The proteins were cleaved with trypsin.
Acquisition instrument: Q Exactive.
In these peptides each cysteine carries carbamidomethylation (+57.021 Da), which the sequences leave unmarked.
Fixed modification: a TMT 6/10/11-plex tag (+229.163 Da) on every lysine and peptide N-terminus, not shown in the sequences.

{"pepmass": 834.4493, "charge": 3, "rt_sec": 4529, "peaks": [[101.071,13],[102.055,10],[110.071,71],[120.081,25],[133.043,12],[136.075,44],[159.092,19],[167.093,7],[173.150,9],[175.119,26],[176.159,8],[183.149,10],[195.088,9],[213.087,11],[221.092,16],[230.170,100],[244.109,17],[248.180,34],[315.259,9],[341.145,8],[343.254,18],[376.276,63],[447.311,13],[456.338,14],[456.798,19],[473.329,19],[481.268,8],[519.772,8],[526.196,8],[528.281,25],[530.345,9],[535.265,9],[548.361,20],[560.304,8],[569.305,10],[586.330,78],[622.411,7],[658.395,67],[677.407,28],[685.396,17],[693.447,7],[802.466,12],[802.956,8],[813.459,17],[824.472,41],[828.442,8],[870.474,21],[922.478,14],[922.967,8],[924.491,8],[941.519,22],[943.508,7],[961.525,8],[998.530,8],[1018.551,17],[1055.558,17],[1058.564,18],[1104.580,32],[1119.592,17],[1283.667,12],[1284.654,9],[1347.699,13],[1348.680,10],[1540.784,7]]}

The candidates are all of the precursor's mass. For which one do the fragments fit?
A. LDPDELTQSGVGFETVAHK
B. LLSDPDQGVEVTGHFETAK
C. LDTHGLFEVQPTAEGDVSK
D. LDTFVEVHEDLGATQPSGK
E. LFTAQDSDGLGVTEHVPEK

Select B (LLSDPDQGVEVTGHFETAK). Matched fragment ions of the b and y series: 2 for A, 20 for B, 3 for C, 3 for D and 2 for E.

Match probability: 0.99
Fragment matches:
ion	m/z
y1	376.276
y2	447.311
y3	548.361
y4	677.407
y5	824.472
y6	961.525
y6^2	481.268
y7	1018.551
y8	1119.592
y8^2	560.304
y10	1347.699
y15^2	922.478
b1	343.254
b2	456.338
b4	658.395
b6	870.474
b7	998.530
b8	1055.558
b10	1283.667
b13	1540.784
y3-H2O	530.345
y6-H2O	943.508
a1	315.259
parent-H2O^3	828.442
internal GH-CO	167.093
internal GH	195.088
internal DP	213.087
internal PDQ	341.145
Imm-Q	101.071
Imm-E	102.055
Imm-H	110.071
Imm-F	120.081
cleaved tag	230.170